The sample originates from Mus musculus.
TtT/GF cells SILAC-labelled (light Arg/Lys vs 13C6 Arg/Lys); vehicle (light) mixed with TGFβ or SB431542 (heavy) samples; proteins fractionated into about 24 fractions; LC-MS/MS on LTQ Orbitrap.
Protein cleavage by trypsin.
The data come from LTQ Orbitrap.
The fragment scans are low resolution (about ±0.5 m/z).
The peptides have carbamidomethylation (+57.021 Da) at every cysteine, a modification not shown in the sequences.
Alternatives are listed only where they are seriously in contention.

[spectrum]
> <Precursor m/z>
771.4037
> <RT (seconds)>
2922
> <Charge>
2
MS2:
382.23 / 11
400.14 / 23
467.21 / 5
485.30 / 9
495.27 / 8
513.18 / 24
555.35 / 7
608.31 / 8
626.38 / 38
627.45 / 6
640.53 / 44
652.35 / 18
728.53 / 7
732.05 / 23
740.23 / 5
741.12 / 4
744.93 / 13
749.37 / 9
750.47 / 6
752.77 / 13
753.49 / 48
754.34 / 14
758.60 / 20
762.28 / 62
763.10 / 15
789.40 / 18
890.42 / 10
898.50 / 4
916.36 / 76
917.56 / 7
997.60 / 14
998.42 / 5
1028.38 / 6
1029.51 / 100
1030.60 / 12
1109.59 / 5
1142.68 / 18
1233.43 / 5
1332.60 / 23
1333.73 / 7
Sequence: FDHILYTGNTAVGK(+6) [secure]
Modified residues: a heavy SILAC label on K14; Formula: C64[13C]6H106N18O21; Mass error: -3.4 ppm; Bonds covered: 8 of 13; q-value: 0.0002; Measured neutral mass: 1540.793 Da
Labelled peaks:
652.35	y7
753.49	y8
916.36	y9
1029.51	y10
1142.68	y11
640.53	y12++
400.14	b3
513.18	b4
626.38	b5
789.40	b6
890.42	b7
1233.43	b11
1332.60	b12
898.50	y9-H2O
382.23	b3-H2O
495.27	b4-H2O
608.31	b5-H2O
485.30	a4
762.28	parent-H2O++
627.45	b5 M+1
754.34	y8 M+1
917.56	y9 M+1
1030.60	y10 M+1
1333.73	b12 M+1